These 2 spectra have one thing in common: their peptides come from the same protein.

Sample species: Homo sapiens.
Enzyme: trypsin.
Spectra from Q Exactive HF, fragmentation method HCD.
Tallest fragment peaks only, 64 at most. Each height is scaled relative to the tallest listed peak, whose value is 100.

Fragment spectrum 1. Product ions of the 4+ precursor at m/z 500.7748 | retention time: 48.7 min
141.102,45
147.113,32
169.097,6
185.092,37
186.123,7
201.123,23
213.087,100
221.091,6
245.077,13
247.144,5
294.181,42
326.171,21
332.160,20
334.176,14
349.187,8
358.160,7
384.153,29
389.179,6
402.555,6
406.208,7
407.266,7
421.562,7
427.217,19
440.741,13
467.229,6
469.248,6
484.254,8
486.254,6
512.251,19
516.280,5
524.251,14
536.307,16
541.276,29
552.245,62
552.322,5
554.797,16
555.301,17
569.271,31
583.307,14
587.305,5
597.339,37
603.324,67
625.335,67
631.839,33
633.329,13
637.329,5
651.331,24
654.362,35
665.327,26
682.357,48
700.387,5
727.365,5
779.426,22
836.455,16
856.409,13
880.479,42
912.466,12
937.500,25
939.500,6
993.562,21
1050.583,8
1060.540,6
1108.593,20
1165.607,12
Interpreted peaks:
147.113  y1
294.181  y2
407.266  y3
536.307  y4
651.331  y5
326.171  y5++
779.426  y6
880.479  y7
440.741  y7++
993.562  y8
1108.593  y9
554.797  y9++
603.324  y10++
402.555  y10+++
186.123  b1
349.187  b2
406.208  b3
569.271  b4
682.357  b5
633.329  y5-H2O
332.160  b2-NH3
389.179  b3-NH3
552.245  b4-NH3
665.327  b5-NH3
541.276  a4
654.362  a5
185.092  internal PD-CO
213.087  internal PD
221.091  internal YG
245.077  internal DE
334.176  internal GYI
358.160  internal DEL
384.153  internal YGY
427.217  internal PDIT
486.254  internal KDEL
555.301  y9++ 13C
Hits: {"(cam)-KYGYILPDITKDELFK": "85%"}

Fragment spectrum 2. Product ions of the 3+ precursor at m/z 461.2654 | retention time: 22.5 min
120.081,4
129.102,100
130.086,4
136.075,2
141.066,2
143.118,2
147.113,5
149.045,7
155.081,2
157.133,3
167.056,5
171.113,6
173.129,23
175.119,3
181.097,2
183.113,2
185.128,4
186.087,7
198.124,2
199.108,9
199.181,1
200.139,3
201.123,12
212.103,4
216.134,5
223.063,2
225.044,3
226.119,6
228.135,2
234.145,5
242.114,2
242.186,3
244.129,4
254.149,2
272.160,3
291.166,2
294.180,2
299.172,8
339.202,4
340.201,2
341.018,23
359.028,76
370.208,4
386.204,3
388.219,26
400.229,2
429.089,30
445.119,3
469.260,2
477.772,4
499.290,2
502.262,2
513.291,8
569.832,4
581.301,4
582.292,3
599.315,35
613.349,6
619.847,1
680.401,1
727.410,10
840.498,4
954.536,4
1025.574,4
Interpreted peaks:
147.113  y1
234.145  y2
291.166  y3
388.219  y4
502.262  y5
599.315  y6
727.410  y7
840.498  y8
954.536  y9
477.772  y9++
1025.574  y10
513.291  y10++
569.832  y11++
613.349  y12++
244.129  b2
130.086  y1-NH3
370.208  y4-H2O
581.301  y6-H2O
582.292  y6-NH3
469.260  y9-NH3++
226.119  b2-H2O
339.202  b3-H2O
129.102  a1
216.134  a2
155.081  internal PG
157.133  internal LA-CO
173.129  internal SL-CO
183.113  internal SL-H2O
185.128  internal LA
186.087  internal AN
200.139  internal NL-CO
201.123  internal SL
212.103  internal PN
228.135  internal NL
242.114  internal PGS
242.186  internal LK
254.149  internal SLA-H2O
272.160  internal SLA
299.172  internal LAN
340.201  internal KPN
386.204  internal SLAN
Hits: {"(cam)-VSLANLKPNPGSK": "85%"}

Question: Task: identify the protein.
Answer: Large ribosomal subunit protein uL15m (MRPL15, Q9P015).

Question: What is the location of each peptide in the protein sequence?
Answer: VSLANLKPNPGSK (22-34), KYGYILPDITKDELFK (239-254).

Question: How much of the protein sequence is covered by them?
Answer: 29/296 residues (10%).